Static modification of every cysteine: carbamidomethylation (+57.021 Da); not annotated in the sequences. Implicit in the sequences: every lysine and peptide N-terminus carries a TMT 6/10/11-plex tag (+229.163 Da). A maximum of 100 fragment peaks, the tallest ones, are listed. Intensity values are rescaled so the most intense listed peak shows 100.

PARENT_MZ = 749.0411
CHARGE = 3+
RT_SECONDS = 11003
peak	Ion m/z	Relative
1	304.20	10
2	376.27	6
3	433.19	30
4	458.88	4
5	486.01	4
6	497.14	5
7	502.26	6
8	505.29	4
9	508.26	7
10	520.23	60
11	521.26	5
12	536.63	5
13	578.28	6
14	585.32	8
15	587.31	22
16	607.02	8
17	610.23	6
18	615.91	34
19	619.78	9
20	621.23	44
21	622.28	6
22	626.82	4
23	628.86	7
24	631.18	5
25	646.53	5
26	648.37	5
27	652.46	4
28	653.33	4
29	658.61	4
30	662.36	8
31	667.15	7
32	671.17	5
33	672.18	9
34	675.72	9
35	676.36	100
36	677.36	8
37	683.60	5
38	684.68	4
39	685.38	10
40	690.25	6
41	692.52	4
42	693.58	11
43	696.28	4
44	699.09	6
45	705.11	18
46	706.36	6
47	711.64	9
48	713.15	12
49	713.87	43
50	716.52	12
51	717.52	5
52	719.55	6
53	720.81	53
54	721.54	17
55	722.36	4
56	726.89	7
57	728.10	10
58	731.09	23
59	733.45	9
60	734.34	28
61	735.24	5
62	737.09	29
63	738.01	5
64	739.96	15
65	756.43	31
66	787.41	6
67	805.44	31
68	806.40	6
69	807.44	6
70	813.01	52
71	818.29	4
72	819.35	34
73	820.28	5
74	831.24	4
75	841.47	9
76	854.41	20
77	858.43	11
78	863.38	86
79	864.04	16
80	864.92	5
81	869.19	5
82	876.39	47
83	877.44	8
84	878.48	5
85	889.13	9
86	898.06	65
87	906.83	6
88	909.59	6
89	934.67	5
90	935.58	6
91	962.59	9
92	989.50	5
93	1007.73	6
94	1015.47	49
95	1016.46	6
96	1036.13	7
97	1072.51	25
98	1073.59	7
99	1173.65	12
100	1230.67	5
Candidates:
- CWNEPVGPSIAALTSEER (confidence 0.99)
Modifications: only the fixed ones
Elemental formula: C94[13C]4H154N25[15N]O32S
Calculated mass: 2244.1048 Da
Error: -1.5 ppm
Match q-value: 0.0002
Organism: Rattus norvegicus
Observed mass: 2244.101 Da
Peaks accounted for:
304.20  y2
433.19  y3
520.23  y4
521.26  y4 iso1
585.32  b8++
587.31  y11++
615.91  y12++
619.78  b9-H2O++
621.23  y5
622.28  y5 iso1
662.36  a3
676.36  b10-H2O++
685.38  b10++
690.25  b3
713.87  y14++
720.81  b11++
734.34  y6
735.24  y6 iso1
756.43  b12++
787.41  y7-H2O
805.44  y7
806.40  y7 iso1
813.01  b13++
819.35  b4
820.28  b4 iso1
854.41  b14-H2O++
858.43  y8-H2O
863.38  b14++
876.39  y8
877.44  y8 iso1
898.06  b15-H2O++
962.59  b16-H2O++
989.50  y9
1015.47  b6
1016.46  b6 iso1
1072.51  b7
1073.59  b7 iso1
1173.65  y11
1230.67  y12

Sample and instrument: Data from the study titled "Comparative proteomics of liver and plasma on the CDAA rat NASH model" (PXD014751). Sample species: Rattus norvegicus. Sample details: strain: Han Wistar (RjHan:WI); time: 12 weeks on diet; diet: CDAA and CSAA animals mixed in one TMT plex. The protease used was trypsin. Acquisition details: instrument Orbitrap Fusion Lumos, fragmentation CID. Fragment masses are of low resolution, good to about 0.5 m/z.